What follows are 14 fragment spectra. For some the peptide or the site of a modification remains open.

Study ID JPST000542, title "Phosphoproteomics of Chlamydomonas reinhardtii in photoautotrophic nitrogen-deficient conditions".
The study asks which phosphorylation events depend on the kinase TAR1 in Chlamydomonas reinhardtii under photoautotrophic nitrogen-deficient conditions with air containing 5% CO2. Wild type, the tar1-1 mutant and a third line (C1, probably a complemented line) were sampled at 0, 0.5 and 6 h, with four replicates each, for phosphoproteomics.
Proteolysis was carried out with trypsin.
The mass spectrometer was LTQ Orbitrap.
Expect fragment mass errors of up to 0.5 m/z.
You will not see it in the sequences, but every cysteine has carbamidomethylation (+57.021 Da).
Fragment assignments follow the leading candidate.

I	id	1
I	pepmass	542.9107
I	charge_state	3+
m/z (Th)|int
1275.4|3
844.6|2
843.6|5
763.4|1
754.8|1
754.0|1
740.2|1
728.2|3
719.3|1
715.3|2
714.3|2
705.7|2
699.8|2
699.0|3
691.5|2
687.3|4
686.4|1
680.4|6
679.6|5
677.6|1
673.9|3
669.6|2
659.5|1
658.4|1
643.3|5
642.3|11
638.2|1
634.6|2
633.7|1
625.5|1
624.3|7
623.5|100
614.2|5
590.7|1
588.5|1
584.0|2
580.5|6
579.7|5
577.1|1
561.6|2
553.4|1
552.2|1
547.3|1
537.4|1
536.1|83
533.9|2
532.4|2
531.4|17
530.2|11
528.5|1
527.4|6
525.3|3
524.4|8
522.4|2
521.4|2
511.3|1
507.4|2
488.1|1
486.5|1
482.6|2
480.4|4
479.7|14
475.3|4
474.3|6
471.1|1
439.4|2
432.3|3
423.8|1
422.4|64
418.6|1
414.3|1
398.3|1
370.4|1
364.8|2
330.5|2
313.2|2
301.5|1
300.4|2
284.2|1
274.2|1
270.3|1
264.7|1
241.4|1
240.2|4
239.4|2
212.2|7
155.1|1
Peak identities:
* 531.4 = y4+
* 330.5 = y5++ +K
* 843.6 = y7+ +PS
* 422.4 = y7++
* 479.7 = y8++ +D
* 579.7 = y10++ +AE
* 623.5 = y11++ +S
* 642.3 = y5-NH3+
* 432.3 = b8-H2O++
* 532.4 = y4+ isotope
* 643.3 = y5-NH3+ isotope
* 844.6 = y7+ isotope
Shortlist:
- TS[+79.9663]ISAEDPSKPCVR: 0.85
- TSIS[+79.9663]AEDPSKPCVR: 0.05
- T[+79.9663]SISAEDPSKPCVR: 0.05
Share of listed intensity explained: 47% | Order not fixed by the main ion series: T1-I3, A5-E6, P8-S9, P11-R14

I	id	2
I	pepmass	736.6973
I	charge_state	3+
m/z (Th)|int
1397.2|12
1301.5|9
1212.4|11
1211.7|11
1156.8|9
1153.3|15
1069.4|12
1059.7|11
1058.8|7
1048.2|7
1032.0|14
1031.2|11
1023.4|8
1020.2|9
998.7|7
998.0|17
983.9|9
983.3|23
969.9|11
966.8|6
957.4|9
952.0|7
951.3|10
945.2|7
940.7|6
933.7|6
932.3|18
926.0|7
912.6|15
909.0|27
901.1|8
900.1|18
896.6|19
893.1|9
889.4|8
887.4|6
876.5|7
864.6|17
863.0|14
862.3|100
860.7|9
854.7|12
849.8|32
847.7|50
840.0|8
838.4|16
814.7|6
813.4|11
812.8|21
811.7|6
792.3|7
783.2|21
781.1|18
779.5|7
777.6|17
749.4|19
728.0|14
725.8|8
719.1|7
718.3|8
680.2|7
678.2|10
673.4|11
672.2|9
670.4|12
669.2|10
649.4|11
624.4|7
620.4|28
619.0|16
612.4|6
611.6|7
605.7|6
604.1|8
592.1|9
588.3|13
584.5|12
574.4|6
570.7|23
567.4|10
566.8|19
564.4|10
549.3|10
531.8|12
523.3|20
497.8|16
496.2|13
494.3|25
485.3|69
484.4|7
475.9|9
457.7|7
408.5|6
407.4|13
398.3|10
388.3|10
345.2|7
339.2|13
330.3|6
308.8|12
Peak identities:
* 388.3 = y4+
* 485.3 = y5+ +P
* 584.5 = y6+ +V
* 811.7 = y9+ +VGA
* 570.7 = y13++
* 549.3 = b6+
* 620.4 = b7+ +A
* 1069.4 = b12+
* 1211.7 = b14+ +AA
* 1032.0 = b24++
* 673.4 = b8-H2O+
* 926.0 = b23-H3PO4++
* 777.6 = b18++ or b10-H3PO4+
* 862.3 = b21-H3PO4++ or b20++
Shortlist:
- [-17.0265]-QGS[+79.9663]AAAAAAIHGAAADVGAVPAGIK: 0.99
Share of listed intensity explained: 24% | Order not fixed by the main ion series: Q1-A6, A8-G12, A15-D16, V17-A19, A22-I24

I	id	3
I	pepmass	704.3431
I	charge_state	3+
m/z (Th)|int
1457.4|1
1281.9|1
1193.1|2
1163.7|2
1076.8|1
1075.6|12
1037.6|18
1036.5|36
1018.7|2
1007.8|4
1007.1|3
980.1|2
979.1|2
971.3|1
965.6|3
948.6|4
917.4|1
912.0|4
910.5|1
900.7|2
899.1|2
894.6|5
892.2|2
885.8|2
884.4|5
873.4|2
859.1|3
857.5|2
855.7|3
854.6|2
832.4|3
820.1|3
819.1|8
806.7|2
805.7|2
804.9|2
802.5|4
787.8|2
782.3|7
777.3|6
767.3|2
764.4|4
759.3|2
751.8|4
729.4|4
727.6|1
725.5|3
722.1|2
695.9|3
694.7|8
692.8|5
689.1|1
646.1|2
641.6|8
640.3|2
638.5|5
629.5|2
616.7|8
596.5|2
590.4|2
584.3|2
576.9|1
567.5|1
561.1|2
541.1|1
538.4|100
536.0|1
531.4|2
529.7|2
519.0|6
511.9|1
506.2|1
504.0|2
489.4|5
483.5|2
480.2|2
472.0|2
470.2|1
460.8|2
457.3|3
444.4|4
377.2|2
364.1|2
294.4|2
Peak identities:
* 725.5 = y7+
* 782.3 = y8+ +G
* 1075.6 = y11+ +PPV
* 538.4 = y11++
* 892.2 = y20++
* 457.3 = b6+
* 894.6 = b11+
* 965.6 = b12+ +A
* 1036.5 = b13+ +A
* 519.0 = b13++
* 764.4 = y8-H2O+
* 489.4 = y11-H3PO4++
* 1037.6 = b13+ isotope
* 1076.8 = y11+ isotope
Shortlist:
- AAEGGATPAPAAAPPVGAT[+79.9663]PASAK: 0.80
- AAEGGATPAPAAAPPVGATPAS[+79.9663]AK: 0.10

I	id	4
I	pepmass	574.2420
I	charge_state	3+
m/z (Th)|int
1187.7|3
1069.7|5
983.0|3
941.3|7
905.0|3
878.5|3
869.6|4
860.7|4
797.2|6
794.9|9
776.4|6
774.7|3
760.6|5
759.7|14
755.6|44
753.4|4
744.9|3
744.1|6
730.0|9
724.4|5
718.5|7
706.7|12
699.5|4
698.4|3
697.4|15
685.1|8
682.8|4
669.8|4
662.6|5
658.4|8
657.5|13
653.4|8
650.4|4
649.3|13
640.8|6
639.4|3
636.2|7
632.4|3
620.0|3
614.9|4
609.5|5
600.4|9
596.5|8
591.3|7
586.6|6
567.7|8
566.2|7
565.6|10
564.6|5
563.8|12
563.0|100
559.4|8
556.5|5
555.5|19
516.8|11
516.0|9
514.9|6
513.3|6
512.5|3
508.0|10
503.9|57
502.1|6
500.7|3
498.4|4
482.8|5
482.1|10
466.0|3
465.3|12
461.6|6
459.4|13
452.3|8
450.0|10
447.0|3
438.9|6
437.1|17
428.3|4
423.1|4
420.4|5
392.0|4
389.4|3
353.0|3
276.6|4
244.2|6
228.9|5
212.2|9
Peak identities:
* 452.3 = y7++
* 565.6 = y9++ +AR
* 649.3 = y10++ +S[+79.9663]
* 755.6 = y12++ +PD
* 212.2 = b2+ +NP
* 591.3 = b5+ +PDS[+79.9663]
* 718.5 = y6-H3PO4+
* 516.8 = y9-H3PO4++
* 600.4 = y10-H3PO4++
* 794.9 = y13-H2O++
* 503.9 = y12+++ or y13-H3PO4+++
* 706.7 = y11++ or y12-H3PO4++
Shortlist:
- NPPDS[+79.9663]ARSSLIM[+15.9949]T[+79.9663]R: 0.40
- NPPDS[+79.9663]ARSS[+79.9663]LIM[+15.9949]TR: 0.30
- NPPDS[+79.9663]ARS[+79.9663]SLIM[+15.9949]TR: 0.15
- NPPDSARSS[+79.9663]LIM[+15.9949]T[+79.9663]R: 0.05

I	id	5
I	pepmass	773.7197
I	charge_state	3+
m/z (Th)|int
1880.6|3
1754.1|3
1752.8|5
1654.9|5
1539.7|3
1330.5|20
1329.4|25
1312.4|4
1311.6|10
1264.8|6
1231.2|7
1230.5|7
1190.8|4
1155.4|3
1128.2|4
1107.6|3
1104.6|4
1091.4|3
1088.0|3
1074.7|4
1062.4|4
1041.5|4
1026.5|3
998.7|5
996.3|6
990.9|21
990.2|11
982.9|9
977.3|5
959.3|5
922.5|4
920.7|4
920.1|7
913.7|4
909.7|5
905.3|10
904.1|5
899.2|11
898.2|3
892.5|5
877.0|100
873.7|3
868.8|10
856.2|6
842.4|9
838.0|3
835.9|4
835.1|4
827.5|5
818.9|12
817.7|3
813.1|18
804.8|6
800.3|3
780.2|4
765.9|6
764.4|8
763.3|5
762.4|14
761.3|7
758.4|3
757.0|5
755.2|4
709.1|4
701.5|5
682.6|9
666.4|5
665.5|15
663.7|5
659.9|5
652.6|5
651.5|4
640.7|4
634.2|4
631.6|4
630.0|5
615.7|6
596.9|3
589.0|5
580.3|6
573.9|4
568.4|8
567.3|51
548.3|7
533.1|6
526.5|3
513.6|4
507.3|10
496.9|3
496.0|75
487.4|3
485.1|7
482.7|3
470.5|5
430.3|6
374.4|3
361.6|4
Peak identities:
* 567.3 = y5+
* 496.0 = y9++
* 573.9 = y11++ +GV
* 813.1 = y15++
* 842.4 = b7+
* 1230.5 = b11+
* 1329.4 = b12+ +V
* 665.5 = b12++
* 1539.7 = b14+ +PI
* 1752.8 = b16+ +NV
* 877.0 = b16++
* 762.4 = y7-H2O+
* 1155.4 = b10-H2O+
* 1311.6 = b12-H2O+
* 1654.9 = b16-H3PO4+
* 818.9 = b15-H2O++ or b15-NH3++
* 982.9 = y18-NH3++ or y18-H2O++
* 568.4 = y5+ isotope
* 763.3 = y7-H2O+ isotope
* 1330.5 = b12+ isotope
Shortlist:
- AVS[+79.9663]PFIFSDEGVPINVPPPTR: 0.85
- AVSPFIFS[+79.9663]DEGVPINVPPPTR: 0.10
Share of listed intensity explained: 50% | Order not fixed by the main ion series: A1-I6, S8-E10, P13-I14, N15-V16, P17-R21

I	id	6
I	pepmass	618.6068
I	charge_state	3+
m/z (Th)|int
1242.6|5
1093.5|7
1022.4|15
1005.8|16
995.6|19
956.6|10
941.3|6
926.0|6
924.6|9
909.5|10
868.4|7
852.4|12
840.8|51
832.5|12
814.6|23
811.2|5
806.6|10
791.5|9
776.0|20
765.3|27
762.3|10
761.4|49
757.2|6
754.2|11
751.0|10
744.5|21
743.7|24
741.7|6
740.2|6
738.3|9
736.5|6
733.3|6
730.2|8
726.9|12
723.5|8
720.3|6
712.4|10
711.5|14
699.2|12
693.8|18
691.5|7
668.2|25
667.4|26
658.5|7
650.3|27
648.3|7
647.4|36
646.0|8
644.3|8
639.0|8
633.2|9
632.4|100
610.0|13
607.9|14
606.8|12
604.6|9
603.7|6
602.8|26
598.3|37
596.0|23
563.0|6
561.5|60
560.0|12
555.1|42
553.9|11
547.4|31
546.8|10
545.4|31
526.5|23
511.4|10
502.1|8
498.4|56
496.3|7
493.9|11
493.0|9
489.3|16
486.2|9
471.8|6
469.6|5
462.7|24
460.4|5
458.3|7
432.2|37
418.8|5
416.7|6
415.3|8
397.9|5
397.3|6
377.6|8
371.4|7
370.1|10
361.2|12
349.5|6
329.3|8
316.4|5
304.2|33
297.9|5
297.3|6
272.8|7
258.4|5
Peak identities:
* 304.2 = y2+ +ER
* 432.2 = y3+ +Q
* 561.5 = y4+ +E
* 632.4 = y5+ +A
* 761.4 = y6+ +E
* 832.5 = y7+ +A
* 502.1 = y9++ +GL
* 545.4 = y10++ +S
* 650.3 = y12++ +PL
* 693.8 = y13++ +S
* 751.0 = y14++ +N
* 555.1 = b4+
* 765.3 = b6+ +PL
* 852.4 = b7+ +S
* 909.5 = b8+ +G
* 1022.4 = b9+ +L
* 1093.5 = b10+ +A
* 547.4 = b10++
* 647.4 = b12++ +EA
* 776.0 = b14++ +EQ
* 840.8 = b15++ +E
* 415.3 = y3-NH3+
* 370.1 = b3-H3PO4+
* 667.4 = b6-H3PO4+
* 924.6 = b9-H3PO4+
* 462.7 = b9-H3PO4++
* 498.4 = b10-H3PO4++
* 563.0 = b11-H3PO4++
* 602.8 = b11-H2O++
* 598.3 = b12-H3PO4++
* 726.9 = b14-H3PO4++
* 791.5 = b15-H3PO4++
* 762.3 = y6+ isotope
Shortlist:
- S[+79.9663]WNSPLSGLAEAEQER: 0.75
- SWNS[+79.9663]PLSGLAEAEQER: 0.25

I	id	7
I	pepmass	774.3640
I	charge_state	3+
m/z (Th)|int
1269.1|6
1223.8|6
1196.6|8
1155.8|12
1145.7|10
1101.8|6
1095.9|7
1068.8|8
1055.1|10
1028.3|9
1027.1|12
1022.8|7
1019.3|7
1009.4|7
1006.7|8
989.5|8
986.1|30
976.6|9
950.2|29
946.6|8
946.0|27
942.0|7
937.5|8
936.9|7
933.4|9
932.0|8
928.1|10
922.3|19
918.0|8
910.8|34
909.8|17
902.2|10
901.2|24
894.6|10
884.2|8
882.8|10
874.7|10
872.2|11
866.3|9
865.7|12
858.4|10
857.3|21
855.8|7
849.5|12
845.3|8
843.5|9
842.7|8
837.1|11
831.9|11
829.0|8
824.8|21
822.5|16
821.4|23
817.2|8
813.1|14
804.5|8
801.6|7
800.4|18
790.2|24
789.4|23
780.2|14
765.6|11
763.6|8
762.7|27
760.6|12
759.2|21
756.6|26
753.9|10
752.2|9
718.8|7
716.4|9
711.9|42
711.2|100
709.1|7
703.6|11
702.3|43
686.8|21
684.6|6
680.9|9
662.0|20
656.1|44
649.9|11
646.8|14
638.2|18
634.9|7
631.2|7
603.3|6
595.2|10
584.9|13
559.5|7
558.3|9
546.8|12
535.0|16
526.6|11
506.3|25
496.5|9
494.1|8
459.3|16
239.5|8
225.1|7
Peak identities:
* 459.3 = y4+
* 800.4 = y9+
* 857.3 = y10+ +G
* 506.3 = y12++ +PG
* 535.0 = y13++ +G
* 711.2 = y17++
* 909.8 = y21++
* 1027.1 = y23++ +YA
* 932.0 = b21++
* 884.2 = b8-NH3+
* 882.8 = b21-H3PO4++
* 656.1 = b13++ or b6-H2O+
* 702.3 = y17-NH3++ or y17-H2O++
* 901.2 = b8+ or y21-H2O++
* 801.6 = y9+ isotope
* 858.4 = y10+ isotope
Shortlist:
- TS[+79.9663]YAGNARPPSAGPGGGGGGILGNR: 0.40
- T[+79.9663]SYAGNARPPSAGPGGGGGGILGNR: 0.30
- TSYAGNARPPS[+79.9663]AGPGGGGGGILGNR: 0.15
- TSY[+79.9663]AGNARPPSAGPGGGGGGILGNR: 0.10

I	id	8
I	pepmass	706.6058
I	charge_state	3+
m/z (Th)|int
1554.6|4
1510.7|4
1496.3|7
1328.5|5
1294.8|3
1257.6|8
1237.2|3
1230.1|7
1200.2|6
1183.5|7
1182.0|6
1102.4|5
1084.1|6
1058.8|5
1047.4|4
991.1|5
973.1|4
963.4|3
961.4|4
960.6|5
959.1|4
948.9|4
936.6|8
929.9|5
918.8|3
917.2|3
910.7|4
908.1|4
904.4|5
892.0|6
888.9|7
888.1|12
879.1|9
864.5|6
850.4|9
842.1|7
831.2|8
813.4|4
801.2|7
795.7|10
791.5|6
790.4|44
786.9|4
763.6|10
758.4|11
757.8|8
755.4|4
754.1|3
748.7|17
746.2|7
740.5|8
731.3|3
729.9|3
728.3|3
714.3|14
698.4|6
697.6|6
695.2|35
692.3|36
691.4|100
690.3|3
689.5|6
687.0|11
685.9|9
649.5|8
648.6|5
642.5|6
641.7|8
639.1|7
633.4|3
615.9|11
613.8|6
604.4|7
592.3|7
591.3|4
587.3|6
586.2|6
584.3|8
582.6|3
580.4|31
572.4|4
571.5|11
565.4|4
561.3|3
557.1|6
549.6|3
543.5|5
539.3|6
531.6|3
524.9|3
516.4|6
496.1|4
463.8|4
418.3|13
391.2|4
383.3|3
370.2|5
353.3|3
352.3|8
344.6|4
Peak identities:
* 418.3 = y3+ +NER
* 604.4 = y4+ +W
* 691.4 = y5+ +S
* 790.4 = y6+ +V
* 370.2 = b4+
* 698.4 = b6+ +T[+79.9663]M[+15.9949]
* 755.4 = b7+ +G
* 1257.6 = b11+
* 1328.5 = b12+ +A
* 714.3 = b13++ +V
* 757.8 = b14++ +S
* 633.4 = y11-H3PO4++
* 352.3 = b4-H2O+
* 904.4 = b8-H2O+
* 1102.4 = b10-H3PO4+
* 580.4 = b11-H3PO4++
* 615.9 = b12-H3PO4++
* 748.7 = b14-H2O++
* 692.3 = y5+ isotope
* 791.5 = y6+ isotope
Shortlist:
- QAAVT[+79.9663]M[+15.9949]GS[+79.9663]YDGAVSWNER: 0.85
- QAAVT[+79.9663]M[+15.9949]GSY[+79.9663]DGAVSWNER: 0.10
Share of listed intensity explained: 41% | Order not fixed by the main ion series: Q1-V4, T5-M6, S8-G11, N16-R18

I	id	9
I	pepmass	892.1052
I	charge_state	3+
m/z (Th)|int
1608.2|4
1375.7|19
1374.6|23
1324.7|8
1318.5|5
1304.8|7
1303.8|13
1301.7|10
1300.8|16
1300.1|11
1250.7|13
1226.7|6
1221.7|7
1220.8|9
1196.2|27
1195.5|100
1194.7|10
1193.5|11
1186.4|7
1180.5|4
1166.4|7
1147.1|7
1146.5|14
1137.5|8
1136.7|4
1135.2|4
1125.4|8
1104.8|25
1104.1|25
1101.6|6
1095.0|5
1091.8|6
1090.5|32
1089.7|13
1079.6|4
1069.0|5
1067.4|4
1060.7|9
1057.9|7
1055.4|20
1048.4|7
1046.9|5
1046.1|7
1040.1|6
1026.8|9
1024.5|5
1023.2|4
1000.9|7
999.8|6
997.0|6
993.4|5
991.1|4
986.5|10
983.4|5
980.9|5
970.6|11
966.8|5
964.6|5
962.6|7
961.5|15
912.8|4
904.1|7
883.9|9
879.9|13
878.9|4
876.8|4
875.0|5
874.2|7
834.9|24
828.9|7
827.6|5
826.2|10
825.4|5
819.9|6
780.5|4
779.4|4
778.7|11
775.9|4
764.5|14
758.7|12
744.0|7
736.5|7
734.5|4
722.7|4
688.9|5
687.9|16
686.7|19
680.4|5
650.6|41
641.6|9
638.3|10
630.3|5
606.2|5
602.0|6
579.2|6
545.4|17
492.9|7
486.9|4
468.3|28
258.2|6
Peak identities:
* 468.3 = y4+
* 638.3 = y6+ +GL
* 993.4 = y9+ +S[+79.9663]ST
* 1090.5 = y10+ +P
* 1300.8 = y12+ +PL
* 650.6 = y12++
* 686.7 = y13++ +A
* 997.0 = y20++
* 1195.5 = y24++
* 1303.8 = b13+
* 1374.6 = b14+ +A
* 736.5 = b15++ +P
* 1250.7 = b25++
* 602.0 = y12-H3PO4++
* 1055.4 = b22-H3PO4++
* 258.2 = a2+
* 1146.5 = y23++ or y24-H3PO4++
* 1301.7 = y12+ isotope
* 1304.8 = b13+ isotope
* 1375.7 = b14+ isotope
Shortlist:
- WVPPSDGHDAAGLAPLPS[+79.9663]STGLPPVR: 0.45
- WVPPSDGHDAAGLAPLPSST[+79.9663]GLPPVR: 0.30
- WVPPSDGHDAAGLAPLPSS[+79.9663]TGLPPVR: 0.20

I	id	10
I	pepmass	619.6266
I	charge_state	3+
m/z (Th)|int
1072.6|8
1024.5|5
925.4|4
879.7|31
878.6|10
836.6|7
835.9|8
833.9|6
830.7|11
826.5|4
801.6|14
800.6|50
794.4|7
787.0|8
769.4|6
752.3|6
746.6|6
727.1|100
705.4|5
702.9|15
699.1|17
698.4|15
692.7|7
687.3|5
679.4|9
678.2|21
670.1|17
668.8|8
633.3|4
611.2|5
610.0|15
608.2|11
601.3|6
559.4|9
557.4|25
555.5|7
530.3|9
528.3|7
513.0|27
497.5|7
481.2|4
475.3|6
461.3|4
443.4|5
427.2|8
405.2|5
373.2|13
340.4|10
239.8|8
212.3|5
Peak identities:
* 1024.5 = y9+
* 513.0 = y9++
* 670.1 = y12++ +SVQ
* 698.4 = y13++ +G
* 727.1 = y14++ +G
* 800.6 = y15++ +F
* 835.9 = y16++ +A
* 879.7 = y17++ +S
* 405.2 = b4+
* 705.4 = b8+
* 497.5 = y4-H3PO4+
* 678.2 = y14-H3PO4++
* 787.0 = y16-H3PO4++
* 830.7 = y17-H3PO4++
* 687.3 = b8-H2O+
Shortlist:
- VSAFGGSVQPSTSGS[+79.9663]RPR: 0.30
- VSAFGGSVQPSTS[+79.9663]GSRPR: 0.30
- VSAFGGSVQPS[+79.9663]TSGSRPR: 0.20
- VSAFGGSVQPST[+79.9663]SGSRPR: 0.15

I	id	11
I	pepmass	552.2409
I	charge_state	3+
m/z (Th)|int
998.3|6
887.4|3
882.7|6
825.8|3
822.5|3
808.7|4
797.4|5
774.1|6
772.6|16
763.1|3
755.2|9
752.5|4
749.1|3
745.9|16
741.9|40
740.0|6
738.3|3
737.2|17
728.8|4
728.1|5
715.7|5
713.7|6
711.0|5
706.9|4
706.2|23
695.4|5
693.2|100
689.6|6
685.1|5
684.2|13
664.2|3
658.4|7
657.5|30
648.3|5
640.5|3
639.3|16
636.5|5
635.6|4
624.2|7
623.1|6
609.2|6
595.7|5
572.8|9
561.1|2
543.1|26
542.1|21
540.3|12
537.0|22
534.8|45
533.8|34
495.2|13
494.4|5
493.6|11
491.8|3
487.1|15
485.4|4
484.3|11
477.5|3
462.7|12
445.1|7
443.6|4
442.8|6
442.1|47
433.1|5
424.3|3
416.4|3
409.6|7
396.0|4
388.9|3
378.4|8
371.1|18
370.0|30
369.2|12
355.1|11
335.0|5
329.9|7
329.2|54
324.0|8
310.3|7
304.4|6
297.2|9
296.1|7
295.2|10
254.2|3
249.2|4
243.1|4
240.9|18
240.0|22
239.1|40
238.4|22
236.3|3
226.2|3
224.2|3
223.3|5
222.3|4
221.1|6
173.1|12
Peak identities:
* 657.5 = y5+
* 772.6 = y6+ +D
* 537.0 = y9++ +GDQ
* 741.9 = y13++
* 173.1 = b2+ +AT
* 442.1 = b9++
* 998.3 = b10+ +D
* 639.3 = y5-H2O+
* 693.2 = y13-H3PO4++
* 737.2 = b8-H2O+
* 369.2 = b8-H2O++
* 745.9 = b14-H2O++
* 329.2 = b8-H3PO4++ or y5++
* 495.2 = y13+++ or b5-NH3+
* 706.2 = y12++ or b14-H3PO4++
* 755.2 = b8+ or b14++
* 640.5 = y5-H2O+ isotope
* 658.4 = y5+ isotope
* 738.3 = b8-H2O+ isotope
Shortlist:
- ATAS[+79.9663]TAGDQDPHIYK: 0.75
- ATAST[+79.9663]AGDQDPHIYK: 0.25

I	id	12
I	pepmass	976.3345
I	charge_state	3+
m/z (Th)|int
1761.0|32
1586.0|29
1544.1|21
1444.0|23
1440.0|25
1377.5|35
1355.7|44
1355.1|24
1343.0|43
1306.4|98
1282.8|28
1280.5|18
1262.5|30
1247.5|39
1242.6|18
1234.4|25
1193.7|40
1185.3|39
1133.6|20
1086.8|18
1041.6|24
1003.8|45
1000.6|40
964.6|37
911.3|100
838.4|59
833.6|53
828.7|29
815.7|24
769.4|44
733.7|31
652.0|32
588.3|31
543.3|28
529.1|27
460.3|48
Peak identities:
* 460.3 = y6+
* 588.3 = y8+ +GA
* 1185.3 = y13+
* 733.7 = y16++ +GS[+79.9663]G
* 769.4 = y17++ +A
* 833.6 = y18++ +Q
* 1306.4 = y27++
* 1355.1 = y28++ +P
* 1133.6 = b11+
* 1262.5 = b12+ +E
* 1193.7 = y26-H3PO4++
* 1003.8 = b19-H2O++ or y21-H2O++
* 1234.4 = b24++ or a12+
* 1282.8 = b26-H2O++ or b26-NH3++
Shortlist:
- FAPQGDGDDDDEQAGS[+79.9663]GS[+79.9663]DDEAGAGGGGGR: 0.90
Share of listed intensity explained: 43% | Order not fixed by the main ion series: F1-A2, Q4-D11, G15-G17, S18-A22, G23-A24, G25-R30

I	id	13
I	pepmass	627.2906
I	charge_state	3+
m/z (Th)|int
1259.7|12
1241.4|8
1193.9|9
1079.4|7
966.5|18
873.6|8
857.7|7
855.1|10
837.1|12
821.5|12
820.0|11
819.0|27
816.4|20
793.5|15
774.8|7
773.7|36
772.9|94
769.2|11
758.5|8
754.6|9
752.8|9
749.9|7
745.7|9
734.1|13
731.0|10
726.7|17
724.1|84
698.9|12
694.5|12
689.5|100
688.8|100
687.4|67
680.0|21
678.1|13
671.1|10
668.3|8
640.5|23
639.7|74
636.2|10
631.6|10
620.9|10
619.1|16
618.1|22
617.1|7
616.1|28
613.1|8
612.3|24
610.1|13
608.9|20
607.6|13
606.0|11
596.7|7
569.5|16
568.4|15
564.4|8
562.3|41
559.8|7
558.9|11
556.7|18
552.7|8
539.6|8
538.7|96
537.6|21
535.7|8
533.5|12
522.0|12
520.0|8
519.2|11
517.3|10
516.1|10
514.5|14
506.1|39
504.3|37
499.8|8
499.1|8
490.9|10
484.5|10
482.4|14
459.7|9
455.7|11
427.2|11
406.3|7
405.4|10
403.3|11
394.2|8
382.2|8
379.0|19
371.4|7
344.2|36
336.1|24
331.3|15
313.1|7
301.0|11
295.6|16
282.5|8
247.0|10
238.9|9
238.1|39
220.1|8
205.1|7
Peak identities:
* 331.3 = y3+ +ALK
* 687.4 = y7+
* 344.2 = y7++
* 484.5 = y9++ +LS[+79.9663]
* 688.8 = y13++
* 772.9 = y15++ +PA
* 336.1 = b3+ +APS[+79.9663]
* 504.3 = b5+ +PA
* 816.4 = b8+ +PSK
* 313.1 = y3-H2O+
* 238.1 = b3-H3PO4+
* 724.1 = y15-H3PO4++ or y14++
Shortlist:
- APS[+79.9663]PAPSKPLS[+79.9663]PSGDALK: 0.95
Share of listed intensity explained: 28% | Order not fixed by the main ion series: A1-S3, P4-A5, P6-K8, L10-S11, P12-D15, A16-K18

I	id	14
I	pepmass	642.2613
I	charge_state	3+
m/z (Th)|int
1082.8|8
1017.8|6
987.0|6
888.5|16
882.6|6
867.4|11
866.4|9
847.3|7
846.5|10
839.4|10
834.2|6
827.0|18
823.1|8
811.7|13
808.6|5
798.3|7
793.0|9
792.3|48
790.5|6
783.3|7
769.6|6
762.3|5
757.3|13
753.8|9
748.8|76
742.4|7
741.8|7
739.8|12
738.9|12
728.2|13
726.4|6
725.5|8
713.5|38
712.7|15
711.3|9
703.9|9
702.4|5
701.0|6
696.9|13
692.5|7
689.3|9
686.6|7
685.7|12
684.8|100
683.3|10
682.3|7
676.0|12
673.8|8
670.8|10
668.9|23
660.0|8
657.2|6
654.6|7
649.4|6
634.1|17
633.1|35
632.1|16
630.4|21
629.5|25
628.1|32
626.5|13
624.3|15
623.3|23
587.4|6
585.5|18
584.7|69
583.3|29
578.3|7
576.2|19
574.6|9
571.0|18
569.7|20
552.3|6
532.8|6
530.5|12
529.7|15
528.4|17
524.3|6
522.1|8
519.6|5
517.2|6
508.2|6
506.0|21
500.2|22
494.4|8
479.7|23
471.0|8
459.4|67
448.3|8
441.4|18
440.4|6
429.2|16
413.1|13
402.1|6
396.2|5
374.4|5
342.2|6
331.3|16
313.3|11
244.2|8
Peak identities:
* 429.2 = y3+ +SS[+79.9663]R
* 500.2 = y4+ +A
* 628.1 = y6+ +AG
* 757.3 = y7+ +E
* 494.4 = y9++ +DD
* 529.7 = y10++ +A
* 692.5 = y13++ +VPE
* 471.0 = b4+
* 867.4 = b8+
* 584.7 = b11++ +ADD
* 649.4 = b12++ +E
* 684.8 = b13++ +A
* 713.5 = b14++ +G
* 748.8 = b15++ +A
* 244.2 = y2-H3PO4+
* 331.3 = y3-H3PO4+
* 402.1 = y4-H3PO4+
* 459.4 = y5-H3PO4+
* 524.3 = b5-H2O+
* 676.0 = b13-H2O++
* 827.0 = b17-H3PO4++
* 623.3 = b6-H2O+ or y17+++
* 792.3 = y15++ or b16++
Shortlist:
- GHFEAVPEADDEAGASS[+79.9663]R: 0.55
- GHFEAVPEADDEAGAS[+79.9663]SR: 0.40